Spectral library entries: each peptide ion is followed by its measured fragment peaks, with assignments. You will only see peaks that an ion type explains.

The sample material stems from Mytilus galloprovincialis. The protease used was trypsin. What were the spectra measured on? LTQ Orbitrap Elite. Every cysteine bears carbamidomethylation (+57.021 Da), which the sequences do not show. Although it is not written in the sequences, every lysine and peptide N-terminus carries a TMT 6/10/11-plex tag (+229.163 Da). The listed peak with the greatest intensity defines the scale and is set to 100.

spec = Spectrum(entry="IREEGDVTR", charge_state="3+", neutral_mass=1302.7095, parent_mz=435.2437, peak_mz=[175.119, 547.282, 375.235, 482.329, 611.370, 102.055, 944.437, 676.323, 230.170, 805.370, 158.092, 276.166, 259.140, 112.087, 343.254, 912.457, 929.484, 465.248, 490.260, 658.312, 315.259], abundance=[100, 88, 80, 54, 54, 49, 44, 43, 37, 36, 36, 35, 33, 25, 25, 21, 21, 20, 18, 15, 13], ion=["y(1)", "y(5)", "y(3)", "b(2)-NH3", "b(3)-NH3", "imm. E", "y(8)-NH3", "y(6)", "cleaved tag", "y(7)", "y(1)-NH3", "y(2)", "y(2)-NH3", "imm. R-NH3", "b(1)", "b(6)-NH3", "b(6)", "b(6)++", "y(4)", "y(6)-H2O", "a(1)"])
Certainty: 0.99